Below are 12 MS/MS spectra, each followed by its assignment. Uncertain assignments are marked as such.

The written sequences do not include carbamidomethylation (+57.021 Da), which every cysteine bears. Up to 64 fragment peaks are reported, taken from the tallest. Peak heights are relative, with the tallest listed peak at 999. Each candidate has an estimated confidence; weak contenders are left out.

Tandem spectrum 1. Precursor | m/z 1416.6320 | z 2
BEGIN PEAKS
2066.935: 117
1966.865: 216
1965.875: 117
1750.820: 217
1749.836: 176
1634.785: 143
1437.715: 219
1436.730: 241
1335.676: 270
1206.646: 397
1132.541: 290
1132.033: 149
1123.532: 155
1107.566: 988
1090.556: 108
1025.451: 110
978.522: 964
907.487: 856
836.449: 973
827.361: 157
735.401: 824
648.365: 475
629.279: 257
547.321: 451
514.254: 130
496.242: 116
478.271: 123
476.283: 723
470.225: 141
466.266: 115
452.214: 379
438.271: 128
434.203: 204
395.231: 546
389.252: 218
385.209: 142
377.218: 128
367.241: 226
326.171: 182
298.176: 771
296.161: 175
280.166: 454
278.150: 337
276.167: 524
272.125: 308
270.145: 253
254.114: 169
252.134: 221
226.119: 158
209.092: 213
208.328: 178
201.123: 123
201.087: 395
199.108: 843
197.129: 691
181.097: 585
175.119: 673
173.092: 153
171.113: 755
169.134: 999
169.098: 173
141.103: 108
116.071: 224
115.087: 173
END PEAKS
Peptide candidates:
* EAAPTPVTSEDS[+79.9663]ETEVEAATSTASLTR selected as M+2 (0.90)
Modified residues: phosphorylation on S12; Molecular formula: C112H185N30O53P; Theoretical neutral mass: 2829.2441 Da; Bonds covered: 16 of 26; Protein: ER membrane protein (pkr1, Q7SE67); Neutral mass: 2831.249 Da (M+2 peak)
Peaks accounted for: 175.119 [y1]; 276.167 [y2]; 389.252 [y3]; 476.283 [y4]; 547.321 [y5]; 648.365 [y6]; 735.401 [y7]; 836.449 [y8]; 907.487 [y9]; 978.522 [y10]; 1107.566 [y11]; 1335.676 [y13]; 1436.730 [y14]; 201.087 [b2]; 272.125 [b3]; 470.225 [b5]; 1634.785 [y16-H3PO4]; 1965.875 [y19-H3PO4]; 2066.935 [y20-H3PO4]; 1132.033 [y22-H3PO4(2+)]; 254.114 [b3-H2O]; 452.214 [b5-H2O]; 173.092 [a2]; 141.103 [AP-CO internal]; 169.098 [AP internal]; 169.134 [PV-CO internal]; 171.113 [PT-CO internal]; 181.097 [PT-H2O internal]; 197.129 [PV internal]; 199.108 [PT internal]; 201.123 [VT internal]; 252.134 [APT-H2O internal]; 270.145 [APT internal]; 278.150 [PTP-H2O internal]; 280.166 [TPV-H2O internal]; 296.161 [PTP internal]; 298.176 [TPV internal]; 385.209 [PVTS internal]; 395.231 [PTPV internal]; 514.254 [PVTSE internal]; 629.279 [PVTSED internal]; 1132.541 [y22-H3PO4(2+)+i]; 1966.865 [y19-H3PO4+i]

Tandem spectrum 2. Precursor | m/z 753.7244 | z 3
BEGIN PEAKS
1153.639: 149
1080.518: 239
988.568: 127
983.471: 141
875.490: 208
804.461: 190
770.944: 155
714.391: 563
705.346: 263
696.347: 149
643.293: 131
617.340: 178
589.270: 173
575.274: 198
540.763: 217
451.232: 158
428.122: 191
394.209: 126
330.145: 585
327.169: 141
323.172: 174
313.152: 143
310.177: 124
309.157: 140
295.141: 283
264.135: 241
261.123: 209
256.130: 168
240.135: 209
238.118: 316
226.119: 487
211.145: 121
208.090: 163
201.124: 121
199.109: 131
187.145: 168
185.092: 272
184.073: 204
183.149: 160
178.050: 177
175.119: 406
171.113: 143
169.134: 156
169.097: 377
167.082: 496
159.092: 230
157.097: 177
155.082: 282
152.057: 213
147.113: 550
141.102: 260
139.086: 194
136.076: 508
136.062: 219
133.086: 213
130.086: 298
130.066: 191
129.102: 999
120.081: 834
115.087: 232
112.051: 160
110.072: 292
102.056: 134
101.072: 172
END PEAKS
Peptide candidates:
* GVS[+79.9663]PQPAPSASPLLASATIERK selected as M+2 (0.85)
* anything else (0.15)
Modified residues: phosphorylation on S3; Molecular formula: C95H162N27O34P; Theoretical neutral mass: 2256.1515 Da; Bonds covered: 6 of 21; Protein: LIM zinc-binding domain-containing protein (NCU06668, Q1K6Y8); Neutral mass: 2258.151 Da (M+2 peak)
Peaks accounted for: 147.113 [y1]; 804.461 [y7]; 875.490 [y8]; 988.568 [y9]; 770.944 [y15(2+)]; 157.097 [b2]; 130.086 [y1-NH3]; 139.086 [b2-H2O]; 226.119 [b3-H3PO4]; 323.172 [b4-H3PO4]; 451.232 [b5-H3PO4]; 129.102 [a2]; 238.118 [APS-H2O internal]; 256.130 [APS internal]; 327.169 [APSA internal]; 394.209 [PQPA internal]; 101.072 [Imm-Q]; 102.056 [Imm-E]

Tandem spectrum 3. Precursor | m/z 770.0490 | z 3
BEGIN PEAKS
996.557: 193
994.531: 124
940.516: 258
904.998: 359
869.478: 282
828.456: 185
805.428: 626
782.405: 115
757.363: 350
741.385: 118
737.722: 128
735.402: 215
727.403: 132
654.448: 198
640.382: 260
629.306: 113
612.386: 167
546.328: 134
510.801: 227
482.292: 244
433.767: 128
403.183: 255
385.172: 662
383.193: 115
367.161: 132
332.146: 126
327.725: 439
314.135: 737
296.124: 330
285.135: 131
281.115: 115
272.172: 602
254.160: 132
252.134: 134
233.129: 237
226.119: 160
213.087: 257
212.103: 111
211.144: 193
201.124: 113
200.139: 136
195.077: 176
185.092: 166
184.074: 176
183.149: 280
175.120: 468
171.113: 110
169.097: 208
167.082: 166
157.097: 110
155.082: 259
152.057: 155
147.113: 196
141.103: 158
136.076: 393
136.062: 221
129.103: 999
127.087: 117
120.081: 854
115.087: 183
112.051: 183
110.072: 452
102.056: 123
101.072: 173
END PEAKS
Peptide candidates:
* TGVHYAQPYLT[+79.9663]PATSPLSAPR selected as M+1 (0.65)
* TGVHYAQPY[+79.9663]LTPATSPLSAPR selected as M+1 (0.20)
* anything else (0.15)
Protein: Glycerophosphocholine phosphodiesterase Gde1 (NCU01747, Q1K5R7); Neutral mass: 2307.125 Da (M+1 peak)
Peaks accounted for (best match): 175.120 [y1]; 272.172 [y2]; 640.382 [y6]; 727.403 [y7]; 828.456 [y8]; 996.557 [y10]; 629.306 [b6]; 757.363 [b7]; 254.160 [y2-H2O]; 101.072 [Imm-Q]; 110.072 [Imm-H]; 136.076 [Imm-Y]

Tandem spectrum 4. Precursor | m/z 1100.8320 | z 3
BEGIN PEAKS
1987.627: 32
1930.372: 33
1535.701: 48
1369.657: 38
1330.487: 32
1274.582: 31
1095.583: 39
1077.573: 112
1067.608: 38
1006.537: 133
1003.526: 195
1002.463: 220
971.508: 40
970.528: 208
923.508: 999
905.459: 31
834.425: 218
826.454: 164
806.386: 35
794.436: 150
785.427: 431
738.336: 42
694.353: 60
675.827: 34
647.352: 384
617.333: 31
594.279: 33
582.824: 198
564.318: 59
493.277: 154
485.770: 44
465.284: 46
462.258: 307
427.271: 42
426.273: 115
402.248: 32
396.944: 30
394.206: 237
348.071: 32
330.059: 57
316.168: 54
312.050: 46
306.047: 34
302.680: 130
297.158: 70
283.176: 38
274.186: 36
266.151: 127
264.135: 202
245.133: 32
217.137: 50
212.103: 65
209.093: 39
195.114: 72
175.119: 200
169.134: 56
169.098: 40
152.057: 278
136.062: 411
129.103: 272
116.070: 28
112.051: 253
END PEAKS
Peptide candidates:
* KNS[+79.9663]TLS[+79.9663]ITSNANNQPPAQVAT[+79.9663]PPAQQQVR (0.20)
* KNS[+79.9663]TLSITS[+79.9663]NANNQPPAQVAT[+79.9663]PPAQQQVR (0.10)
* KNST[+79.9663]LS[+79.9663]ITSNANNQPPAQVAT[+79.9663]PPAQQQVR (0.10)
* KNS[+79.9663]T[+79.9663]LSITSNANNQPPAQVAT[+79.9663]PPAQQQVR (0.10)
* anything else (0.50)
Neutral mass: 3299.474 Da
Peaks accounted for (best match): 175.119 [y1]; 274.186 [y2]; 402.248 [y3]; 826.454 [y7]; 923.508 [y8]; 462.258 [y8(2+)]; 834.425 [y15(2+)]; 1006.537 [y9-H3PO4]; 1077.573 [y10-H3PO4]; 785.427 [y15-H3PO4(2+)]; 806.386 [b7-H3PO4]; 1535.701 [b14-H3PO4]; 266.151 [PPA internal]; 297.158 [PAQ internal]; 493.277 [PPAQV internal]; 564.318 [PPAQVA internal]

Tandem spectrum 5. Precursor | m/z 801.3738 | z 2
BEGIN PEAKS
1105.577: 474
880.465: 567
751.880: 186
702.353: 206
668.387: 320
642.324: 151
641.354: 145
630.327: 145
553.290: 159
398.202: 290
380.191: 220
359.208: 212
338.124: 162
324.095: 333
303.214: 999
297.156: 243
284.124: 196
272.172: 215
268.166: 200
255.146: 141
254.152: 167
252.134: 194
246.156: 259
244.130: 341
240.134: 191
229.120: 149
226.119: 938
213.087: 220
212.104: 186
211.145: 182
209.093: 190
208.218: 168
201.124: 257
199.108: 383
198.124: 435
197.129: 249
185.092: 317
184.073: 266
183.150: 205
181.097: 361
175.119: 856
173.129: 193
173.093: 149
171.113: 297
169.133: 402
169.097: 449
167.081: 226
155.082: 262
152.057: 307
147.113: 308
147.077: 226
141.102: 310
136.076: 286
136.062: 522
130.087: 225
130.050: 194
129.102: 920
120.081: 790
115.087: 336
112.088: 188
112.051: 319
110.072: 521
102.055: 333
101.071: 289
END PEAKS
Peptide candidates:
* SGVAT[+79.9663]PQPDLHDKR selected as M+1 (0.65)
* S[+79.9663]GVATPQPDLHDKR selected as M+1 (0.10)
* anything else (0.25)
Neutral mass: 1600.733 Da (M+1 peak)
Peaks accounted for (best match): 175.119 [y1]; 303.214 [y2]; 668.387 [y5]; 880.465 [y7]; 1105.577 [y9]; 553.290 [y9(2+)]; 244.130 [b3]; 630.327 [y11-H3PO4(2+)]; 226.119 [b3-H2O]; 297.156 [b4-H2O]; 398.202 [b5-H3PO4]; 101.071 [Imm-Q]; 110.072 [Imm-H]; 112.088 [Imm-R-NH3]

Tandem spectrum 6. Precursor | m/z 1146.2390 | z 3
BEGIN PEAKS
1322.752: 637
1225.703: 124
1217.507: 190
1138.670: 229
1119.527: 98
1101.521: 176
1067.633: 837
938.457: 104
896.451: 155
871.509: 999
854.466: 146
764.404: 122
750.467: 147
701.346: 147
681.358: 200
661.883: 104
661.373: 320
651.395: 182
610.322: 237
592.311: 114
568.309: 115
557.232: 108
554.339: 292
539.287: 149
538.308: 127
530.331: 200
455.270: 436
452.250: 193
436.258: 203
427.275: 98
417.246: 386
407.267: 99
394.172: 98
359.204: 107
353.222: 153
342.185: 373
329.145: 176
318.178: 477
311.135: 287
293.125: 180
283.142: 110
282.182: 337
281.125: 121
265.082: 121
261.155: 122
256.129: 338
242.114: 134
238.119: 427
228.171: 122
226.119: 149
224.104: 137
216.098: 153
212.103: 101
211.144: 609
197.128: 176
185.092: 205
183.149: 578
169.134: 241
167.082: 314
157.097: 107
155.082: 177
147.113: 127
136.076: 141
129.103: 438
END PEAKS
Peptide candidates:
* VKESTSS[+79.9663]PSAYPGSSPLAATNPSAPVPIMLVGNK selected as M+2 (0.45)
* VKESTS[+79.9663]SPSAYPGSSPLAATNPSAPVPIMLVGNK selected as M+2 (0.15)
* VKES[+79.9663]TSSPSAYPGSSPLAATNPSAPVPIMLVGNK selected as M+2 (0.15)
* VKEST[+79.9663]SSPSAYPGSSPLAATNPSAPVPIMLVGNK selected as M+2 (0.05)
* anything else (0.20)
Neutral mass: 3435.695 Da (M+2 peak)
Peaks accounted for (best match): 147.113 [y1]; 261.155 [y2]; 318.178 [y3]; 417.246 [y4]; 530.331 [y5]; 661.373 [y6]; 871.509 [y8]; 436.258 [y8(2+)]; 1067.633 [y10]; 1138.670 [y11]; 1225.703 [y12]; 1322.752 [y13]; 661.883 [y13(2+)]; 228.171 [b2]; 1217.507 [b11]; 129.103 [y1-H2O]; 211.144 [b2-NH3]; 701.346 [b7-H3PO4]; 1119.527 [b11-H3PO4]; 155.082 [PG internal]; 157.097 [VG internal]; 167.082 [PS-H2O internal]; 169.134 [PV-CO internal]; 185.092 [PS internal]; 197.128 [PV internal]; 212.103 [NP internal]; 216.098 [TN internal]; 224.104 [PGS-H2O internal]; 238.119 [PSA-H2O internal]; 242.114 [PGS internal]; 256.129 [PSA internal]; 282.182 [PLA internal]; 329.145 [PGSS internal]; 342.185 [PIM internal]; 353.222 [PLAA internal]; 407.267 [PVPI internal]; 452.250 [PSAPV internal]; 455.270 [PIML internal]; 538.308 [PVPIM internal]; 539.287 [PGSSPL internal]; 554.339 [PIMLV internal]; 568.309 [PLAATN internal]; 651.395 [PVPIML internal]; 136.076 [Imm-Y]

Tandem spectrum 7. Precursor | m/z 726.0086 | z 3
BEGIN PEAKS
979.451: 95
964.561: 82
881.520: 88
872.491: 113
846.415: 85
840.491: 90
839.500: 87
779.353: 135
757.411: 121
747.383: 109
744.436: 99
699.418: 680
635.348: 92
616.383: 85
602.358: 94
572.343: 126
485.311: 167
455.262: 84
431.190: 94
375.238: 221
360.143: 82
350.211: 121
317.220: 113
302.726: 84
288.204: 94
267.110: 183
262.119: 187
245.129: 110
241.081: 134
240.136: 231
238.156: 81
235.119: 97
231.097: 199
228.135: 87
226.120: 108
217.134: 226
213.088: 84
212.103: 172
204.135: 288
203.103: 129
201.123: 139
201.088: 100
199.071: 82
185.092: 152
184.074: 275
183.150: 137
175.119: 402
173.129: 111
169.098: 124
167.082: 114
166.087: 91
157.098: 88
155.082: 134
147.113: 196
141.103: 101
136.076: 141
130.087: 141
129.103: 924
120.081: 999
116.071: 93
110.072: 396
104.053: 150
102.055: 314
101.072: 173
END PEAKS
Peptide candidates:
* RSM[+15.9949]LGMSMANTS[+79.9663]LPNISLR selected as M+1 (0.45)
* RSMLGM[+15.9949]SMANT[+79.9663]SLPNISLR selected as M+1 (0.20)
* RSM[+15.9949]LGMSMANT[+79.9663]SLPNISLR selected as M+1 (0.10)
* anything else (0.25)
Neutral mass: 2175.004 Da (M+1 peak)
Peaks accounted for (best match): 175.119 [y1]; 288.204 [y2]; 375.238 [y3]; 602.358 [y5]; 699.418 [y6]; 350.211 [y6(2+)]; 779.353 [b7]; 881.520 [y8-H3PO4]; 104.053 [Imm-M]

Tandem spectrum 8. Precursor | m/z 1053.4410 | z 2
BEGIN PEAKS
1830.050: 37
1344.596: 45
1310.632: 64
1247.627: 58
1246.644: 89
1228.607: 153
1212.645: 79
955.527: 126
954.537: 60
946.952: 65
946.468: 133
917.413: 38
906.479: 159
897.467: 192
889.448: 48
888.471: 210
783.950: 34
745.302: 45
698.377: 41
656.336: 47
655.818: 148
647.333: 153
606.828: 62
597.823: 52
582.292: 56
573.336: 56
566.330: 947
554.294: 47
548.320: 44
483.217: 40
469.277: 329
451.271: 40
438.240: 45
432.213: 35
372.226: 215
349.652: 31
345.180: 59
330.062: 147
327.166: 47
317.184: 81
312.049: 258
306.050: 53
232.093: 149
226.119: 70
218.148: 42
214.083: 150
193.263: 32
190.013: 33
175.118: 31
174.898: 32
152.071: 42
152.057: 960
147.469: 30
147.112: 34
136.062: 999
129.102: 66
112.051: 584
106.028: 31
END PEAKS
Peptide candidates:
* SSGLSS[+79.9663]VPAS[+79.9663]RPSS[+79.9663]PPPGAK (0.65)
* SSGLSS[+79.9663]VPASRPS[+79.9663]S[+79.9663]PPPGAK (0.15)
* SSGLSS[+79.9663]VPAS[+79.9663]RPS[+79.9663]SPPPGAK (0.05)
* SSGLS[+79.9663]SVPAS[+79.9663]RPSS[+79.9663]PPPGAK (0.05)
Protein: Nitrogen catabolic enzyme regulatory protein (nit-2, P19212); Neutral mass: 2104.867 Da
Peaks accounted for (best match): 147.112 [y1]; 218.148 [y2]; 372.226 [y4]; 469.277 [y5]; 566.330 [y6]; 917.413 [y9]; 232.093 [b3]; 345.180 [b4]; 432.213 [b5]; 129.102 [y1-H2O]; 1310.632 [y13-H3PO4]; 655.818 [y13-H3PO4(2+)]; 214.083 [b3-H2O]; 327.166 [b4-H2O]; 317.184 [a4]; 226.119 [PGA internal]

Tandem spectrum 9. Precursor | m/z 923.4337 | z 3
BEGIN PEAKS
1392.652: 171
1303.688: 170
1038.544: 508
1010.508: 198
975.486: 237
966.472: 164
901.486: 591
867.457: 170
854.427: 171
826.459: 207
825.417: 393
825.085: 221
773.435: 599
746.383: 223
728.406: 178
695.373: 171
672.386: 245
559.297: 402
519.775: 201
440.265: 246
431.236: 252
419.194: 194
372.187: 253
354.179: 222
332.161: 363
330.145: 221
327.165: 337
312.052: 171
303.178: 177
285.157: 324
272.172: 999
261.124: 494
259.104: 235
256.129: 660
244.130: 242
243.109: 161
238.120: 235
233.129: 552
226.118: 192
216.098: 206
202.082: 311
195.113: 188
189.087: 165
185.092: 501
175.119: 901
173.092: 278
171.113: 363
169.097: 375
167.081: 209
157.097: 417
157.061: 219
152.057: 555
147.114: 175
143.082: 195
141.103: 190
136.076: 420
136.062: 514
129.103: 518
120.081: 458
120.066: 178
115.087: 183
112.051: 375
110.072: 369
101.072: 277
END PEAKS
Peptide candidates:
* LGNSPYASQNQS[+79.9663]TTSIHQTLQQQR selected as M+1 (0.20)
* LGNSPYASQNQSTT[+79.9663]SIHQTLQQQR selected as M+1 (0.20)
* LGNSPYASQNQSTTS[+79.9663]IHQTLQQQR selected as M+1 (0.20)
* LGNSPYASQNQST[+79.9663]TSIHQTLQQQR selected as M+1 (0.15)
* anything else (0.25)
Neutral mass: 2767.279 Da (M+1 peak)
Peaks accounted for (best match): 175.119 [y1]; 303.178 [y2]; 431.236 [y3]; 559.297 [y4]; 672.386 [y5]; 773.435 [y6]; 901.486 [y7]; 1038.544 [y8]; 519.775 [y8(2+)]; 171.113 [b2]; 285.157 [b3]; 372.187 [b4]; 354.179 [b4-H2O]; 259.104 [GNS internal]; 332.161 [PYA internal]; 419.194 [SPYA internal]; 101.072 [Imm-Q]; 110.072 [Imm-H]; 136.076 [Imm-Y]

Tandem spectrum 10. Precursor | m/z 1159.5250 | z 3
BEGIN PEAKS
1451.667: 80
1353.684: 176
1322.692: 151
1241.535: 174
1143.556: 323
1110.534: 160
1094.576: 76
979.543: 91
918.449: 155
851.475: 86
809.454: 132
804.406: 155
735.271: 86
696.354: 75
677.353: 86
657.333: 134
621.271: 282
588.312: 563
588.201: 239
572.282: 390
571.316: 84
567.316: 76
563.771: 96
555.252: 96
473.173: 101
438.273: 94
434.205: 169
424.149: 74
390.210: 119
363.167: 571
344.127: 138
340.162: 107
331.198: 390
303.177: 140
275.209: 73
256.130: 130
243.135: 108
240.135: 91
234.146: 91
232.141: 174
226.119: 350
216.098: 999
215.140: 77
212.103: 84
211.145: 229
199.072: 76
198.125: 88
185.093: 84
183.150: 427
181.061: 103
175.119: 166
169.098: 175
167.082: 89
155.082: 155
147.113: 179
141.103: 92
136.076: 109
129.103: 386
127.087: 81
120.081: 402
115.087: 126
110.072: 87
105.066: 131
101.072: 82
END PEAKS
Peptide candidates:
* SQFAPMDEDFVDTTATGPLPLPQNFS[+79.9663]PTSAGR selected as M+2 (0.90)
Modified residues: phosphorylation on S26; Molecular formula: C149H225N38O54PS; Theoretical neutral mass: 3473.5487 Da; Bonds covered: 10 of 31; Protein: Uncharacterized protein (NCU02318, Q7S417); Neutral mass: 3475.553 Da (M+2 peak)
Peaks accounted for: 175.119 [y1]; 232.141 [y2]; 303.177 [y3]; 390.210 [y4]; 588.312 [y6]; 1241.535 [y11]; 621.271 [y11(2+)]; 1451.667 [y13]; 216.098 [b2]; 363.167 [b3]; 434.205 [b4]; 657.333 [y7-H3PO4]; 804.406 [y8-H3PO4]; 918.449 [y9-H3PO4]; 1143.556 [y11-H3PO4]; 572.282 [y11-H3PO4(2+)]; 1353.684 [y13-H3PO4]; 677.353 [y13-H3PO4(2+)]; 199.072 [b2-NH3]; 127.087 [GP-CO internal]; 141.103 [AP-CO internal]; 155.082 [GP internal]; 169.098 [AP internal]; 183.150 [PL-CO internal]; 198.125 [PQ-CO internal]; 211.145 [PL internal]; 226.119 [PQ internal]; 256.130 [TGP internal]; 340.162 [PQN internal]; 344.127 [PMD internal]; 473.173 [PMDE internal]; 588.201 [PMDED internal]; 735.271 [PMDEDF internal]; 101.072 [Imm-Q]; 120.081 [Imm-F]

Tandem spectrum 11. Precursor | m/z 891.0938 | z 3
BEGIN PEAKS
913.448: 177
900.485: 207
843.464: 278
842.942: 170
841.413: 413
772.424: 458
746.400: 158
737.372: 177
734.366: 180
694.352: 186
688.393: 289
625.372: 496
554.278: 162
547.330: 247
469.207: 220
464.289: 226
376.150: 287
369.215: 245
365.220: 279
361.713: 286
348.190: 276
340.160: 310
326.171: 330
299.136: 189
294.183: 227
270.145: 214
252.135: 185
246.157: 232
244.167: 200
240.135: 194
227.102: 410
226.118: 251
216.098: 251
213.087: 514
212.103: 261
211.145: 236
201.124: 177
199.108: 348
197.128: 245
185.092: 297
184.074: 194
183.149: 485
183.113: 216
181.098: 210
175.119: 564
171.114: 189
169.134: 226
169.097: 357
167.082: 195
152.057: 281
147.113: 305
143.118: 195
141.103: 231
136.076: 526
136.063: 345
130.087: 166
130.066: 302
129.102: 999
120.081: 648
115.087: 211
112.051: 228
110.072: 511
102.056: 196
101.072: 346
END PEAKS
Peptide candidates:
* VPDKTWTLCGTPDY[+79.9663]LAPEVVSNK selected as M+1 (0.20)
* VPDKTWTLCGT[+79.9663]PDYLAPEVVSNK selected as M+1 (0.15)
* VPDKT[+79.9663]WTLCGTPDYLAPEVVSNK selected as M+1 (0.10)
* VPDKTWT[+79.9663]LCGTPDYLAPEVVSNK selected as M+1 (0.10)
* anything else (0.45)
Neutral mass: 2670.260 Da (M+1 peak)
Peaks accounted for (best match): 147.113 [y1]; 348.190 [y3]; 772.424 [y7]; 843.464 [y8]; 197.128 [b2]; 129.102 [y1-H2O]; 130.087 [y1-NH3]; 169.134 [a2]; 102.056 [Imm-E]; 136.076 [Imm-Y]

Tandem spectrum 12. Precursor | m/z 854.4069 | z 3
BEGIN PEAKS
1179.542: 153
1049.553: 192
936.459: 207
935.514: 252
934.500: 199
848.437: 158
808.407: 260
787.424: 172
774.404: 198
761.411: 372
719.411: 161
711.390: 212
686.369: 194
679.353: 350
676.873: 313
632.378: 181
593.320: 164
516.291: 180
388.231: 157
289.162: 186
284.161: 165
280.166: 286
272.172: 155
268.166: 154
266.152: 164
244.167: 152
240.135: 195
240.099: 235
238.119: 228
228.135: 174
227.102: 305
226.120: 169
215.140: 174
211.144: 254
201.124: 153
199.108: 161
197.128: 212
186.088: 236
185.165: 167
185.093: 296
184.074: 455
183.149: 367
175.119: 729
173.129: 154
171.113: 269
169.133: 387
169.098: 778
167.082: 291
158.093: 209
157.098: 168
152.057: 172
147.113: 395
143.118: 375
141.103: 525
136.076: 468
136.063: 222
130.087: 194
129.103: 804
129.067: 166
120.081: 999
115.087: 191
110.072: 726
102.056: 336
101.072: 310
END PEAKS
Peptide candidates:
* APVSAS[+79.9663]PLLPRS[+79.9663]PAAHSPAPPHSR selected as M+1 (0.60)
* APVS[+79.9663]ASPLLPRS[+79.9663]PAAHSPAPPHSR selected as M+1 (0.10)
* APVSAS[+79.9663]PLLPRSPAAHS[+79.9663]PAPPHSR selected as M+1 (0.05)
* anything else (0.25)
Neutral mass: 2560.199 Da (M+1 peak)
Peaks accounted for (best match): 175.119 [y1]; 593.320 [y5]; 761.411 [y7]; 848.437 [y8]; 169.098 [b2]; 268.166 [b3]; 158.093 [y1-NH3]; 935.514 [y18-H3PO4(2+)]; 141.103 [a2]; 240.135 [PAA internal]; 266.152 [PAP internal]; 284.161 [PVS internal]; 110.072 [Imm-H]

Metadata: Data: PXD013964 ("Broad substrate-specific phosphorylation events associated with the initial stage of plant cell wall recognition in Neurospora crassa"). Sample organism: Neurospora crassa. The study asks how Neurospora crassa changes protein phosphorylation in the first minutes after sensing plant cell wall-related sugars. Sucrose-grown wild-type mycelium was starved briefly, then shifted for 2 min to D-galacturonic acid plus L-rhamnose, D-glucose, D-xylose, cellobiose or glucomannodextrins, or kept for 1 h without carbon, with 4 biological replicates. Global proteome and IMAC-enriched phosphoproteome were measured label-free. The digesting enzyme was trypsin. The data come from Q Exactive.